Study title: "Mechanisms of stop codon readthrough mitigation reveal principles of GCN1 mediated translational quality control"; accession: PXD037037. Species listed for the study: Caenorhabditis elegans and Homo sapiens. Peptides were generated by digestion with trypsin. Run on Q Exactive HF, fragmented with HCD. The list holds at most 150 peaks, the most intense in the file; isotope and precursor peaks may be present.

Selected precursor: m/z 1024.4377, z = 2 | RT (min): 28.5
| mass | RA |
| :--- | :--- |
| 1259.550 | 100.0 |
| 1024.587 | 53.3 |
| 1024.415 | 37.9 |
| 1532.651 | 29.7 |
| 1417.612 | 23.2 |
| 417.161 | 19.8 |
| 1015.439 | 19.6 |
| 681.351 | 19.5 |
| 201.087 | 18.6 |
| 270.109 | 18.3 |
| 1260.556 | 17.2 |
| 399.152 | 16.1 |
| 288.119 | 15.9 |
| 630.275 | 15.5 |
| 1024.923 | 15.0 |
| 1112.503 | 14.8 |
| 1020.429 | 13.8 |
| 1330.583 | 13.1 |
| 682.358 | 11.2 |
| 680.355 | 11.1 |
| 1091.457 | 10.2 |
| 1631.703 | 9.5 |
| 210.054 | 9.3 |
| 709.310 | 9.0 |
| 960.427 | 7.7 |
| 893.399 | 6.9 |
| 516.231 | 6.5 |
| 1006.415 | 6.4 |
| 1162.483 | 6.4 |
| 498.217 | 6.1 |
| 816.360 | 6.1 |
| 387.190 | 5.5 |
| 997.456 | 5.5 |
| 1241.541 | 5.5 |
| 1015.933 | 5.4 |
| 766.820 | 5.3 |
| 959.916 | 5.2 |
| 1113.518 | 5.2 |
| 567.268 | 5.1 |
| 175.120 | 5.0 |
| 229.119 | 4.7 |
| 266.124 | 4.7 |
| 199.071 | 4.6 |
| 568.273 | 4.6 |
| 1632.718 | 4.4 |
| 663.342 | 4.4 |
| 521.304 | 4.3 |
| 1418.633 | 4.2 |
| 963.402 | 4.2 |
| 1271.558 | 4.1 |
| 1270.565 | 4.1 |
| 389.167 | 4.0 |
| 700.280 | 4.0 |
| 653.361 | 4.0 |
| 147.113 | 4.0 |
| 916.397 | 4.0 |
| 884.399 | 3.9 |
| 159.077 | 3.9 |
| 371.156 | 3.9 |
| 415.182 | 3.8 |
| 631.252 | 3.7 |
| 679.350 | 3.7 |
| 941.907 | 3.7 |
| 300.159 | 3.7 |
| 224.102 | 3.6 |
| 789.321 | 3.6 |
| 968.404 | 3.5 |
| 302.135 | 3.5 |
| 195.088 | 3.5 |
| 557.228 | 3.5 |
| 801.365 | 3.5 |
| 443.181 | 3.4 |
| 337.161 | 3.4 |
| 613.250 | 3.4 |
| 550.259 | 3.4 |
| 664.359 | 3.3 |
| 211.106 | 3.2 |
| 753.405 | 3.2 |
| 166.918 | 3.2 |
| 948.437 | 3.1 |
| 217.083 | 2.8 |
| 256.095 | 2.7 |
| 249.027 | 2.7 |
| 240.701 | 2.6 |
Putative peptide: ESAEVDSAPAAGGRKDEDDE, 0.99
Molecular formula: C80H126N24O39
Monoisotopic mass: 2046.8614 Da
Cleavages seen: 13 of 19
From protein: Proteoglycan 4 (CELE_ZC449.5, Q23330)
Residues: 474-493
Neutral mass: 2046.861 Da
Residues the ladder does not order: G13-D18, D19-E20
Peaks accounted for:
y(12): 1259.550
y(15): 1532.651
y(14): 1417.612
b(4): 417.161
p-H2O(2+): 1015.439
int(AE): 201.087
b(3)-H2O: 270.109
y(12)+i: 1260.556
b(4)-H2O: 399.152
b(3): 288.119
y(12)(2+): 630.275
y(9): 1020.429
y(13): 1330.583
y(10): 1091.457
y(16): 1631.703
y(14)(2+): 709.310
b(18)(2+): 893.399
b(5): 516.231
y(11): 1162.483
b(5)-H2O: 498.217
y(16)(2+): 816.360
y(12)-H2O: 1241.541
p-H2O(2+)+i: 1015.933
y(15)(2+): 766.820
y(19)(2+): 959.916
int(EV): 229.119
b(2)-H2O: 199.071
y(16)+i: 1632.718
y(8): 963.402
a(4): 389.167
b(7)-H2O: 700.280
y(18)(2+): 916.397
b(18)-H2O(2+): 884.399
int(SA): 159.077
int(DSAP): 371.156
int(AEVD): 415.182
b(6): 631.252
b(19)-H2O(2+): 941.907
b(8): 789.321
int(VDS): 302.135
b(6)-H2O: 613.250
int(EV-H2O): 211.106
b(2): 217.083